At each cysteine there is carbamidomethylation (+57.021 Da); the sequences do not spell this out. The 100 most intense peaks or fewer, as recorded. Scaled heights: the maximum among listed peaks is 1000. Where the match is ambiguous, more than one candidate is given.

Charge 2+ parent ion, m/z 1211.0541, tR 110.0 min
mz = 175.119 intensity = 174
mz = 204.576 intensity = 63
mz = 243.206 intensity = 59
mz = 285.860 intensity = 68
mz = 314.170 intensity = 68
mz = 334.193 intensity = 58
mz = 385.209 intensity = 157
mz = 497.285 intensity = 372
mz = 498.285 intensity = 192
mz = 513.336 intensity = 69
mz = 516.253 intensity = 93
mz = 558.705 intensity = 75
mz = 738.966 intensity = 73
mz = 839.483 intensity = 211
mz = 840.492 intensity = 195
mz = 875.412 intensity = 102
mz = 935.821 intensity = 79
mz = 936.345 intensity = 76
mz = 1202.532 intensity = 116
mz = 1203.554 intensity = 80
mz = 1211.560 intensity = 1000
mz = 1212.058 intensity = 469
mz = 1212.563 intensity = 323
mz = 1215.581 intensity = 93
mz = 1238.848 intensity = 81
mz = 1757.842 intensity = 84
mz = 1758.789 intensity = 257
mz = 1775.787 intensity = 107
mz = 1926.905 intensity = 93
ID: EALAMMPEGFETCDVSRPPQR
Conf.: strong
Also possible: -
Modified residues: only the fixed ones | Formula: C101H161N29O34S3 | Mass error: +0.6 ppm | Backbone bonds with an ion: 7 of 20 | Protein match: Uncharacterized protein (LtaPh_2824300, A0A640KLN4) | Neutral mass: 2420.094 Da | Residues the ladder does not order: E1-L3, M6-E11, T12-D14, V15-R17, P18-Q20
Interpreted peaks:
* 175.119 = y1
* 314.170 = b3
* 385.209 = b4
* 497.285 = y4
* 498.285 = y4 iso1
* 516.253 = b5
* 839.483 = y7
* 840.492 = y7 iso1
* 1202.532 = parent-NH3(2+)
* 1215.581 = y10

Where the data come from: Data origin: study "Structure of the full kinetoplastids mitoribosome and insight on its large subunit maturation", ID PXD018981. The study covers Leishmania tarentolae and Trypanosoma cruzi cruzi. Enzyme used for proteolysis: trypsin. Data were collected on Q Exactive.